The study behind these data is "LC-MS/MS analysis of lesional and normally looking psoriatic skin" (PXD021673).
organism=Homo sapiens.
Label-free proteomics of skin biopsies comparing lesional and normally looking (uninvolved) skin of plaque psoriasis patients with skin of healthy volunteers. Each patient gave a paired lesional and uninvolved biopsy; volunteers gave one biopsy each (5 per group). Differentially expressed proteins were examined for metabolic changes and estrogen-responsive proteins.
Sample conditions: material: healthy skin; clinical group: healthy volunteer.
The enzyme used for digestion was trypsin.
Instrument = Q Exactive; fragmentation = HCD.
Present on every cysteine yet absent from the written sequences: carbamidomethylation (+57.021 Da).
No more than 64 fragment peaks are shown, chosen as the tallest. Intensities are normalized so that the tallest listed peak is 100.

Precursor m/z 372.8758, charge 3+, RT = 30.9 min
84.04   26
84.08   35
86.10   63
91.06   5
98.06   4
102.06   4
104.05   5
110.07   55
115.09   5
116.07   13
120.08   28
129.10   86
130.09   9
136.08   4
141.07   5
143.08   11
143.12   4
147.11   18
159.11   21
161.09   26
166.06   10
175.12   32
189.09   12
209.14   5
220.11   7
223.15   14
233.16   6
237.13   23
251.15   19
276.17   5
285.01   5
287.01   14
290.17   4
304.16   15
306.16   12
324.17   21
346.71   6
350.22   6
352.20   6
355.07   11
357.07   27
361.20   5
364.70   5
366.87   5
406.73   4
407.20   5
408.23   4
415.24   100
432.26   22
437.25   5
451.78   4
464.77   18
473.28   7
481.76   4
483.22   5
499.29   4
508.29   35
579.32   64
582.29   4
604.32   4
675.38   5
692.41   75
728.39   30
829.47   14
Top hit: TSVHLFKER, almost certain
Mods: none
Calculated mass: 1115.6087 Da
Precursor mass error: -2.8 ppm
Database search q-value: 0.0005
Taxon: Homo sapiens
Specificity: one end was not made by the enzyme
Assigned peaks:
84.04 immonium E-H2O
84.08 immonium K-NH3
86.10 immonium L/I
102.06 immonium E
110.07 immonium H
120.08 immonium F
161.09 a2+
175.12 y1+
189.09 b2+
209.14 internal-VH-CO
223.15 internal-HL-CO
237.13 internal-VH
251.15 internal-HL
276.17 internal-FK
290.17 y4++
304.16 y2+
306.16 internal-SVH-H2O
324.17 internal-SVH
346.71 y5++
350.22 internal-VHL
366.87 p-H2O+++
406.73 y6-NH3++
407.20 b4-H2O+
415.24 y6++
432.26 y3+
437.25 internal-SVHL
464.77 y7++
508.29 y8++
579.32 y4+
675.38 y5-NH3+
692.41 y5+
829.47 y6+